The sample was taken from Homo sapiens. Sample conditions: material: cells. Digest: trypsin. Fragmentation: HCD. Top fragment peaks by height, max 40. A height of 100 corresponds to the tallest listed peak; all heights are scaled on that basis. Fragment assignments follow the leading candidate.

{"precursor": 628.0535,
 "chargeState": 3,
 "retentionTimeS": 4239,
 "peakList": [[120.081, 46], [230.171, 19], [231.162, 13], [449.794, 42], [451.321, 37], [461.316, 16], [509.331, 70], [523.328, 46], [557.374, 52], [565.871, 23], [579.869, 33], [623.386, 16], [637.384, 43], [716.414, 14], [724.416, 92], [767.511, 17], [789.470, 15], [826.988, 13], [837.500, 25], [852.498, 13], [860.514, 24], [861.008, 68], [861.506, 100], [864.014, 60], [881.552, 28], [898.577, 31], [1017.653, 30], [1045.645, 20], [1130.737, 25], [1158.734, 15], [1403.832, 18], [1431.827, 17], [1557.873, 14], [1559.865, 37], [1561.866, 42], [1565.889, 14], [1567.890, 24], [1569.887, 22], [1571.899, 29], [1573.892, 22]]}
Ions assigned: y1 +K[TMTpro] 451.321; y3 +GE 637.384; y4 +S 724.416; y5 +L 837.500; b1 +[TMTpro]-R 461.316; b1(2+) 231.162; b5 898.577; b5(2+) 449.794; b6 +F 1045.645; b6(2+) 523.328; b7 +L 1158.734; b7(2+) 579.869; b8(2+) +S 623.386; b10 +GE 1431.827; b10(2+) 716.414; y10-H2O 1403.832; b2-NH3 557.374; b4-NH3 767.511; b5-NH3 881.552; a6 1017.653; a7 1130.737; imm(F) 120.081
Hits:
- [TMTpro]-RLPLNFLSGEK[TMTpro] [secure]
Mass error: +2.8 ppm
Explained intensity: 53%
Cleavages seen: 6 of 10
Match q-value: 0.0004
Stretches of unproven order: L2-N5, G9-E10